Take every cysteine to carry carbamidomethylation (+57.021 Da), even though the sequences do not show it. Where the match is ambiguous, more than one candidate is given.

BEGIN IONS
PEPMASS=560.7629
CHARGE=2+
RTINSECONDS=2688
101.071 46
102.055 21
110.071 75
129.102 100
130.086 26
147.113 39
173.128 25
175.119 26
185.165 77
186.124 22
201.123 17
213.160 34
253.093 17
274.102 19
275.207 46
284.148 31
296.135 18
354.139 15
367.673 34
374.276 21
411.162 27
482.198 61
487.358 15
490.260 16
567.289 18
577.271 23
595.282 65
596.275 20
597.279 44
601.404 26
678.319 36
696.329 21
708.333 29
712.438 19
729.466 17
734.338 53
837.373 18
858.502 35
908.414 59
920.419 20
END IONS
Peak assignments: 175.119 is y1; 597.279 is y4; 734.338 is y5; 367.673 is y5++; 274.102 is b3; 101.071 is imm. Q; 110.071 is imm. H
Best hit: GDTLHMQYR
Confidence in the match: secure, 99%
From protein: peptidylprolyl isomerase (DPMN_095461, A0A9D4L7M0); Position in protein: 47-55; Precursor neutral mass: 1119.511 Da; Stretches of unproven order: G1-T3, M6-Y8
Apparently also in the isolation window: TGHDALTQEQNLVKK, charge 3, m/z 561.30; its peaks: 147.113 is y1; 275.207 is y2; 296.135 is b3; 374.276 is y3; 411.162 is b4; 482.198 is b5; 487.358 is y4; 595.282 is b6; 601.404 is y5; 696.329 is b7; 858.502 is y7

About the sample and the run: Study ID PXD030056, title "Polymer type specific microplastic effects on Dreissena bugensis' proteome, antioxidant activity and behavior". Sample organism: Dreissena rostriformis bugensis. Conditions of this sample: material: digestive gland. Proteolysis was carried out with trypsin. Instrument: Q Exactive HF-X.